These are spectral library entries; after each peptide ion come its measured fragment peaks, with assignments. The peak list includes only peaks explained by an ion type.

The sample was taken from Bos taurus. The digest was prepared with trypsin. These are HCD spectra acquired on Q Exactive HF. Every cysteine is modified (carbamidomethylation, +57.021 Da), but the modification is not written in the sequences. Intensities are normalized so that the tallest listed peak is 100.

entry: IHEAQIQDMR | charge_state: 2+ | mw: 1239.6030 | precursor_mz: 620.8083
# ProductMz, Relative intensity, Ion
110.07, 32, H immonium
175.12, 18, y1
223.16, 15, a2
239.11, 7, int HE-CO
249.10, 5, int HE-H2O
251.15, 51, b2
267.11, 18, int HE
289.13, 4, y2-NH3
306.16, 58, y2
329.15, 4, int EAQ
380.19, 21, b3
421.19, 3, y3
451.23, 3, b4
466.20, 3, int HEAQ
549.24, 7, y4
564.26, 37, y9^2+
579.29, 6, b5
611.81, 3, precursor-H2O^2+
662.33, 10, y5
773.36, 3, y6-NH3
790.38, 13, y6
861.42, 54, y7
972.46, 8, y8-H2O
973.44, 5, y8-NH3
990.46, 100, y8
1127.52, 4, y9
//
How sure: high

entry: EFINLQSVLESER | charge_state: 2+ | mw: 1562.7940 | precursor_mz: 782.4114
# ProductMz, Relative intensity, Ion
120.08, 68, F immonium
175.12, 100, y1
249.12, 47, a2
277.12, 43, b2
391.20, 32, y3
520.25, 40, y4
819.42, 56, y7
947.48, 70, y8
1060.56, 38, y9
1174.61, 63, y10
//
How sure: fairly high

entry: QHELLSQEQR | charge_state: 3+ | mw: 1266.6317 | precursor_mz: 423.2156
# ProductMz, Relative intensity, Ion
110.07, 53, H immonium
175.12, 78, y1
183.11, 16, int LS-H2O
201.12, 28, int LS
248.11, 35, b2-H2O
249.10, 40, b2-NH3
266.13, 30, b2
271.64, 15, y4-H2O^2+
286.15, 21, y2-NH3
303.18, 78, y2
377.16, 24, b3-H2O
378.14, 82, b3-NH3
395.17, 67, b3
414.21, 35, y3-H2O
432.22, 90, y3
490.24, 53, b4-H2O
491.23, 56, b4-NH3
508.25, 55, b4
543.25, 55, y4-NH3
560.28, 61, y4
593.34, 34, a5
621.34, 17, b5
629.29, 19, y5-H2O
630.28, 37, y5-NH3
647.31, 100, y5
//
How sure: high

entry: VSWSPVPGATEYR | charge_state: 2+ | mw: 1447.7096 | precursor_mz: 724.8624
# ProductMz, Relative intensity, Ion
136.08, 5, Y immonium
159.09, 49, W immonium
159.11, 4, a2
169.10, 3, b2-H2O
169.13, 12, int PV-CO
175.12, 21, y1
185.09, 4, int SP
187.11, 8, b2
197.13, 10, int PV
226.12, 3, int PGA
256.11, 3, int SW-H2O
274.12, 20, int SW
284.16, 6, int SPV
321.16, 5, y2-NH3
338.18, 9, y2
355.18, 11, b3-H2O
361.15, 3, int SWS
397.20, 17, y7^2+
442.20, 6, b4-H2O
460.21, 5, b4
539.26, 3, b5-H2O
696.32, 5, y6
716.35, 3, precursor-NH3^2+
776.36, 5, y7-NH3
793.38, 91, y7
892.45, 8, y8
972.49, 2, y9-NH3
989.50, 100, y9
1076.53, 33, y10
1262.62, 4, y11
1349.65, 4, y12
//
How sure: high

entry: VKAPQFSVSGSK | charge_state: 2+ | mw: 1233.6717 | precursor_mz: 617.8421
# ProductMz, Relative intensity, Ion
120.08, 8, F immonium
129.10, 100, y1-H2O
130.09, 11, y1-NH3
147.11, 32, y1
228.17, 32, b2
281.20, 7, b3-H2O
299.21, 25, b3
373.19, 7, int PQF
378.20, 16, y4
468.74, 29, y9^2+
564.30, 14, y6
568.31, 14, y11^2+
711.37, 26, y7
839.42, 11, y8
936.48, 77, y9
1007.51, 59, y10
//
How sure: high

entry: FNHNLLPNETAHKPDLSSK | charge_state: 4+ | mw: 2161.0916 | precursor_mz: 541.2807
# ProductMz, Relative intensity, Ion
110.07, 45, H immonium
120.08, 88, F immonium
129.10, 36, y1-H2O
147.11, 39, y1
234.15, 31, y2
399.17, 16, b3
434.26, 22, y4
513.22, 50, b4
598.31, 17, y11-NH3^2+
626.30, 100, b5
646.34, 81, y6
663.84, 26, y12^2+
703.35, 16, y13-H2O^2+
703.86, 21, y13-NH3^2+
712.36, 83, y13^2+
739.39, 21, b6
774.44, 25, y7
911.49, 20, y8
//
How sure: high